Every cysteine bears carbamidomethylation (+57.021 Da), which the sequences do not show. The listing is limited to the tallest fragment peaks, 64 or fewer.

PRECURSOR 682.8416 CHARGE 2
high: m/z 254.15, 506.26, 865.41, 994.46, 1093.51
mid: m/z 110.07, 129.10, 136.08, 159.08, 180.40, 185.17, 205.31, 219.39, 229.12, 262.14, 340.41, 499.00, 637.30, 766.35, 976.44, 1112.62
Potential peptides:
1. GTIVEVEMPFDK	99%
Formula: C61H97N13O20S
Precursor mass error: -0.5 ppm
Explained intensity: 83%
Bond coverage: 8 of 11
Protein's organism: Periplaneta americana
Termini: one end was not made by the enzyme
Residues the ladder does not order: G1-T2, P9-F10, D11-K12
Assignments:
129.10,y1-H2O
159.08,b2
229.12,internal-VE
254.15,b3-H2O
262.14,y2
506.26,y4
637.30,y5
766.35,y6
865.41,y7
976.44,y8-H2O
994.46,y8
1093.51,y9

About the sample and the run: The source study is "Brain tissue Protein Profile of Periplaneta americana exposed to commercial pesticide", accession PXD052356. The material is from Periplaneta americana. Proteins were subjected to digestion with trypsin. MS instrument: Q Exactive | fragmentation: HCD.